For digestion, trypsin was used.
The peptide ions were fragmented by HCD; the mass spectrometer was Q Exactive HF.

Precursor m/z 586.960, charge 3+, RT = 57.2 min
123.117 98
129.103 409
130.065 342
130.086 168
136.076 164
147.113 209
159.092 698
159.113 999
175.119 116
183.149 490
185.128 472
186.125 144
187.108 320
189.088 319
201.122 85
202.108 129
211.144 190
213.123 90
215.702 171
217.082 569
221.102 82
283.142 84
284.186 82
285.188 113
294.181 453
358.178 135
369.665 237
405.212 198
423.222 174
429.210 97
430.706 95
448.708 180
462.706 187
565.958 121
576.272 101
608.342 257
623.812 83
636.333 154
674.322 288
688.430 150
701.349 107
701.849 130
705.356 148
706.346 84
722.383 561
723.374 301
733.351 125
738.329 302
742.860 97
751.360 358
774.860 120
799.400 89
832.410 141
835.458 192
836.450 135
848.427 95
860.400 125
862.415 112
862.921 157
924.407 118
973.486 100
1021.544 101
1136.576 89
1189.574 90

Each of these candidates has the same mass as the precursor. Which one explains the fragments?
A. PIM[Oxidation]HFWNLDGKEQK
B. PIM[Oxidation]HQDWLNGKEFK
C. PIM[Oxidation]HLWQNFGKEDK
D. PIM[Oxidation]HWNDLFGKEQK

B

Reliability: 99%
Fragment assignments:
imm(W): 159.092
y6: 722.383
a2: 183.149
y2: 294.181
y1-18: 129.103
b6: 738.329
b6-64: 674.322
y5: 608.342
b6(2+): 369.665
y1: 147.113
y3-18: 405.212
y7: 835.458
b2: 211.144
b7(2+): 462.706
y3: 423.222
y1-17: 130.086
y6-17: 705.356
int GK: 186.125
b3: 358.178
y11(2+) isotope: 701.849
b7-64: 860.400
b12(2+): 733.351
y12(2+): 774.860
b7: 924.407
y11(2+): 701.349
b9(2+): 576.272
y8: 1021.544
b8-64: 973.486
int NGKE: 429.210
y9: 1136.576
y10-18(2+): 623.812